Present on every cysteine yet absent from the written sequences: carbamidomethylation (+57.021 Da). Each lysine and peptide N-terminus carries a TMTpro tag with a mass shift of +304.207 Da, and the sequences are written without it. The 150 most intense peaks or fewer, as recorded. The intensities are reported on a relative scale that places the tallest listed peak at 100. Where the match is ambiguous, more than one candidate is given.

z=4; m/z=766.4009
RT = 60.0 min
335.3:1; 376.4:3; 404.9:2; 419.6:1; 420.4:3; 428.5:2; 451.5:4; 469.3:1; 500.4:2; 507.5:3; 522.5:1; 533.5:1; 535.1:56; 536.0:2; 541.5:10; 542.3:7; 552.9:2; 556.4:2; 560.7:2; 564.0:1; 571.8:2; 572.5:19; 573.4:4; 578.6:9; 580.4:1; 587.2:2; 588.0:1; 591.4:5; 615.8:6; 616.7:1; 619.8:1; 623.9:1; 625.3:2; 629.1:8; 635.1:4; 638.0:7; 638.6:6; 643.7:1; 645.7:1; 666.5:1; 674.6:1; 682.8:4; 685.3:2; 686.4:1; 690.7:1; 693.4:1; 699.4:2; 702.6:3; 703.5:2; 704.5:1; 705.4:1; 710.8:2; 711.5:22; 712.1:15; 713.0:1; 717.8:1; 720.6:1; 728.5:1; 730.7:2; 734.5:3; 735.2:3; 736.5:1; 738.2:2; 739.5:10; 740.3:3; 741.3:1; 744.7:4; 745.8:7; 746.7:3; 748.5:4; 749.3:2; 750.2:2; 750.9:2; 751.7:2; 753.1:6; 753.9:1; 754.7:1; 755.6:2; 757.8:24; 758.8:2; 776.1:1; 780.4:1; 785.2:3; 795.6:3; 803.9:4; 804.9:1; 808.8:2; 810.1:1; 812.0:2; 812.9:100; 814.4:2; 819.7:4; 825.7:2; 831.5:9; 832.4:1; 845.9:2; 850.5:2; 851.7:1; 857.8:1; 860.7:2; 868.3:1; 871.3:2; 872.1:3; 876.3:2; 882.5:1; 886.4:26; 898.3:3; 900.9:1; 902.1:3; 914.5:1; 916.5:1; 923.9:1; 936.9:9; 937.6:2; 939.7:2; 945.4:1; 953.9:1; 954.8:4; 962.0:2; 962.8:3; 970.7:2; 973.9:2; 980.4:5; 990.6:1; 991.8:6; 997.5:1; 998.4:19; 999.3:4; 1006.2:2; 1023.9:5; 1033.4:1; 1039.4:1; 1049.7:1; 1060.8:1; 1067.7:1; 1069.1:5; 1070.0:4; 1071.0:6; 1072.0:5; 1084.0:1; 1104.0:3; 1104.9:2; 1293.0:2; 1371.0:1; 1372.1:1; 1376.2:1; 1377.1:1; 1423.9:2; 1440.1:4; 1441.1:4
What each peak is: y12++ = 812.9, y7++ = 535.1, y13++ = 886.4, b11-H2O++ = 711.5, b16++ = 998.4, b3 = 572.5, y14++ = 936.9, y20+++ = 831.5, y8++ = 578.6, b3 isotope = 573.4, b1 = 376.4
Putative IDs:
* APVPSTCSSTFPEELSPPSHQAK (confidence 0.99)
Mods: only the fixed ones | Elemental formula: C122[13C]14H214N30[15N]4O43S | Mass error: +2.3 ppm | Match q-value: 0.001

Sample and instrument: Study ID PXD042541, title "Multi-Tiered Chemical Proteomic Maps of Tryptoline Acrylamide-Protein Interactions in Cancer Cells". Species: Homo sapiens. The sample: strain: Ramos; material: cells. The digesting enzyme was trypsin. Peptide fragmentation: CID. MS2 resolution: low (0.5 m/z tolerance).